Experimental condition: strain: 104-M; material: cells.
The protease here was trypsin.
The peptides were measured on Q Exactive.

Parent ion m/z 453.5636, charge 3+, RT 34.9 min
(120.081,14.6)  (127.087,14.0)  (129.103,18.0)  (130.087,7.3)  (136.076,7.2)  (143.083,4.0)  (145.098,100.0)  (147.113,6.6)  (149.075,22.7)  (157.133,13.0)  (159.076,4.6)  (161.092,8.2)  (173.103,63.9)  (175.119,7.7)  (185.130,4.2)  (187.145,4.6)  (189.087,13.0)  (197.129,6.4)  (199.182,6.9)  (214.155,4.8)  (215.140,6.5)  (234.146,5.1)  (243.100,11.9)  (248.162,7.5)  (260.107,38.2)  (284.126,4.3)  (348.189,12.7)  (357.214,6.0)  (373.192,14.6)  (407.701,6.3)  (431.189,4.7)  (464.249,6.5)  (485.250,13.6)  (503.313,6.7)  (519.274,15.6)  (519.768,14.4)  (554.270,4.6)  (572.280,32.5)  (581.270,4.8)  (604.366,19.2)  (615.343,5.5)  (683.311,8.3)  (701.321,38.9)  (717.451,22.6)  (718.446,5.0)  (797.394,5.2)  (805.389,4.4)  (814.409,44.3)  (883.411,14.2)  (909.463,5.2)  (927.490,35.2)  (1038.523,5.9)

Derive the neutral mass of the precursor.
By the relation M = (m/z − 1.00728) × 3, M is 1357.669 Da.

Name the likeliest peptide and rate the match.
TAMQLLESHNSK 99%

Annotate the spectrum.
y1-H2O = 129.103, y1-NH3 = 130.087, a2 = 145.098, y1 = 147.113, y2 = 234.146, MQ internal = 260.107, y3 = 348.189, MQL internal = 373.192, y8++ = 464.249, y4 = 485.250, y9-H2O++ = 519.274, y9-NH3++ = 519.768, y5-H2O = 554.270, y5 = 572.280, y6-H2O = 683.311, y6 = 701.321, y7 = 814.409, y8 = 927.490, y9-NH3 = 1038.523